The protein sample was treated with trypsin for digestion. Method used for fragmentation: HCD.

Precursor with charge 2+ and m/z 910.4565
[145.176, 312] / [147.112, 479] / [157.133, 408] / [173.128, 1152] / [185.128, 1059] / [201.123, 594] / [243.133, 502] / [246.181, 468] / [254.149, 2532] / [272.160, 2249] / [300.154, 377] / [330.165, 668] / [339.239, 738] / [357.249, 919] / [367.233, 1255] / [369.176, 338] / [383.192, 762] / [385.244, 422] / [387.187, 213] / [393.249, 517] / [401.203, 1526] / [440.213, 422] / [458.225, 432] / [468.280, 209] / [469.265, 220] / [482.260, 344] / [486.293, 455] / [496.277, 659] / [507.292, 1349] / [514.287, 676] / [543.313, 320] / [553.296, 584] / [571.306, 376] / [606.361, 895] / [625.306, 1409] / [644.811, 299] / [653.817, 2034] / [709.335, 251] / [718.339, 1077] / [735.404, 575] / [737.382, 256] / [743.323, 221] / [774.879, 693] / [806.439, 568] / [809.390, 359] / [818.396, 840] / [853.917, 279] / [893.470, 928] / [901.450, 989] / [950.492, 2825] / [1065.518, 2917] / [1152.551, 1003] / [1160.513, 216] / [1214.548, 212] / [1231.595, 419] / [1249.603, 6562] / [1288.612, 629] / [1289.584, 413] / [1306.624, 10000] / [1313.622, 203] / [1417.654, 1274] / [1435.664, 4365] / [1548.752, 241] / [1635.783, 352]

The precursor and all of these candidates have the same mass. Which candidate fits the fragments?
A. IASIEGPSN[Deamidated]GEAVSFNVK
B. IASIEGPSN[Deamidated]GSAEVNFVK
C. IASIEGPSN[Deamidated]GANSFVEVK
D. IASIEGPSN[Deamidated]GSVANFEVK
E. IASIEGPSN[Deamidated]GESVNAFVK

B
b and y ions with a match: 24 for A, 29 for B, 22 for C, 23 for D and 23 for E.

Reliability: almost certain, 99%
Peak identities: 147.112: y1, 157.133: a2, 173.128: int(SI-28), 185.128: b2, 201.123: int(SI), 243.133: int(IE), 246.181: y2, 254.149: b3-18, 272.160: b3, 300.154: int(IEG), 330.165: int(SIE), 357.249: a4, 367.233: b4-18, 385.244: b4, 387.187: int(SIEG), 393.249: y3, 401.203: int(ASIE), 486.293: a5, 496.277: b5-18, 507.292: y4, 514.287: b5, 543.313: a6, 553.296: b6-18, 571.306: b6, 606.361: y5, 625.306: y12^2+, 644.811: y13-18^2+, 653.817: y13^2+, 709.335: y14-18^2+, 718.339: y14^2+, 735.404: y6, 737.382: b8-18, 774.879: y15^2+, 806.439: y7, 809.390: y16-18^2+, 818.396: y16^2+, 853.917: y17^2+, 893.470: y8, 901.450: precursor-18^2+, 950.492: y9, 1065.518: y10, 1152.551: y11, 1214.548: b13, 1231.595: y12-18, 1249.603: y12, 1288.612: y13-18, 1306.624: y13, 1313.622: b14, 1417.654: y14-18, 1435.664: y14, 1548.752: y15, 1635.783: y16